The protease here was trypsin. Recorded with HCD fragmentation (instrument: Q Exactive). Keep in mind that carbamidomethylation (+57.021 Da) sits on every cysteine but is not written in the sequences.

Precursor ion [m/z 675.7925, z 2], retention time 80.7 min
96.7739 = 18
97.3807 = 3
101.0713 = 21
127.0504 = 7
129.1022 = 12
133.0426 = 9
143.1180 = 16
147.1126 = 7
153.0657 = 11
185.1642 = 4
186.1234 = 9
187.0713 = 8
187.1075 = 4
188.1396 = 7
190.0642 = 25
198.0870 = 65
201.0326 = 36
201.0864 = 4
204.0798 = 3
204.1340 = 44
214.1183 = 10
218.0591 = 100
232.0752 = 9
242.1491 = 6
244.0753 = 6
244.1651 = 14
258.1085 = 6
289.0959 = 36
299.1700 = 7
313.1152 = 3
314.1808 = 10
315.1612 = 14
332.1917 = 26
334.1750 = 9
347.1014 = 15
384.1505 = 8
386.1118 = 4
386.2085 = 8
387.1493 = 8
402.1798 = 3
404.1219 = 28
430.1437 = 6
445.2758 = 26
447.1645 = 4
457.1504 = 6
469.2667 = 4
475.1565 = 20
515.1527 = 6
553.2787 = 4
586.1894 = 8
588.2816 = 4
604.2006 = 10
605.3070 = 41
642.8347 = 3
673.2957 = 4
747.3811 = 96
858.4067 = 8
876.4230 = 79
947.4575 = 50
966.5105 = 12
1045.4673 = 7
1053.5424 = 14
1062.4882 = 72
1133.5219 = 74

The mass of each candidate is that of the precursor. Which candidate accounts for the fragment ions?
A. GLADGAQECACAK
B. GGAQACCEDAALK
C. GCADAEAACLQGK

Answer C: GCADAEAACLQGK. Looking at matched b and y ions, we get 2 for A, 1 for B and 15 for C.

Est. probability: 99%
Identified fragments:
- 218.0591: b2
- 747.3811: y7
- 876.4230: y8
- 1133.5219: y11
- 1062.4882: y10
- 947.4575: y9
- 204.1340: y2
- 605.3070: y5
- 289.0959: b3
- 404.1219: b4
- 332.1917: y3
- 445.2758: y4
- 190.0642: a2
- 101.0713: immonium Q
- 475.1565: b5
- 347.1014: internal CAD
- 129.1022: y1-H2O
- 604.2006: b6
- 314.1808: y3-H2O
- 186.1234: y2-H2O
- 232.0752: internal CA
- 133.0426: immonium C(cam)
- 858.4067: y8-H2O
- 187.0713: internal AD
- 387.1493: internal ADAE
- 586.1894: b6-H2O
- 1045.4673: y10-NH3
- 299.1700: internal LQG
- 147.1126: y1
- 258.1085: internal ADA
- 242.1491: internal LQ
- 457.1504: b5-H2O
- 187.1075: y2-NH3
- 588.2816: y5-NH3
- 386.1118: b4-H2O
- 201.0864: internal AE
- 447.1645: a5
- 402.1798: internal CLQ
- 204.0798: internal CA-CO